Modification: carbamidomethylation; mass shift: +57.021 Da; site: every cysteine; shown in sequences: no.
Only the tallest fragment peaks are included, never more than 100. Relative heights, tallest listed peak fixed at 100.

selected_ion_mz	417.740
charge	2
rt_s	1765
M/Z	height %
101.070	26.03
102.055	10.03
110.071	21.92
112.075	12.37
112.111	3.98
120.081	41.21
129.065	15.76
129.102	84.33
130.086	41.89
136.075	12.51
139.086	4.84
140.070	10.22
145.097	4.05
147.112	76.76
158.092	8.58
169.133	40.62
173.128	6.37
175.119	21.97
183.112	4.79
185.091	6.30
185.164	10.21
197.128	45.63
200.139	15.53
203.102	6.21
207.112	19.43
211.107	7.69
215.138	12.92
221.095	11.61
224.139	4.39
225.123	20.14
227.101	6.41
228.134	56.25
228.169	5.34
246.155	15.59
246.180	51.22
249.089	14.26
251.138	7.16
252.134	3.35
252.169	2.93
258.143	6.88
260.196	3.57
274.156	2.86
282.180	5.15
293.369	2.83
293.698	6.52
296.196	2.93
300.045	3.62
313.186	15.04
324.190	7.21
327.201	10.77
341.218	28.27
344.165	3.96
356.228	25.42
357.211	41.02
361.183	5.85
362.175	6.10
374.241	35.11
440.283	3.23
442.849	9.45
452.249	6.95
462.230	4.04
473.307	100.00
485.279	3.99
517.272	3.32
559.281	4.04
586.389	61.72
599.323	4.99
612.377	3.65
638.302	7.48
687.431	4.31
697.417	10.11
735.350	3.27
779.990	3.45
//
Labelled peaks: {"147.112": "y1 +K", "246.180": "y2 +V", "374.241": "y3 +Q", "473.307": "y4 +V", "586.389": "y5 +I", "293.698": "y5²⁺", "687.431": "y6 +T", "249.089": "b2 +M[+15.9949]T", "362.175": "b3 +I", "129.102": "y1-H2O", "130.086": "y1-NH3", "228.169": "y2-H2O", "356.228": "y3-H2O", "357.211": "y3-NH3", "185.091": "b2-CH4SO", "344.165": "b3-H2O", "221.095": "a2", "327.201": "VQV internal", "341.218": "IVQ internal", "440.283": "IVQV internal", "101.070": "imm Q"}
Shortlist:
* M[+15.9949]TIVQVK (almost certain)
Chemical formula: C36H67N9O11S
Calculated mass: 833.4681 Da
Matched intensity: 53%
Backbone bonds with an ion: 6 of 6
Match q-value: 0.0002
From protein: ABC transporter domain-containing protein (HMPREF9195_02079, A0AA87NKK6)
Neutral mass: 833.465 Da
Residues the ladder does not order: none

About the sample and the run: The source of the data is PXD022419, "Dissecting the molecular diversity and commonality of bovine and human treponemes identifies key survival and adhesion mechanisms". Sample details: material: cell pellet. Proteolytic enzyme: trypsin. Acquisition was done on Q Exactive.